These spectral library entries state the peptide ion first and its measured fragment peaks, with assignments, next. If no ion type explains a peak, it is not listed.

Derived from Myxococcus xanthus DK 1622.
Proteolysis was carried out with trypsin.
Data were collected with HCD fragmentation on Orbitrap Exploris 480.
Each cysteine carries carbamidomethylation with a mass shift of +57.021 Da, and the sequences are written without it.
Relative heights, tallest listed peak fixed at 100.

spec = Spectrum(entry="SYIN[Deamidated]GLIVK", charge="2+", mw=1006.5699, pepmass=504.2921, masses=np.array([757.482, 644.400, 529.371, 399.224, 379.244, 359.265, 286.140, 284.197, 277.154, 251.103]), heights=np.array([100, 62, 24, 24, 2, 9, 18, 5, 2, 39]), assignment=["y7", "y6", "y5", "internal IN[Deamidated]GL", "y7++", "y3", "internal IN[Deamidated]G", "internal GLI", "internal YI", "b2"])
Confidence: confident, 98%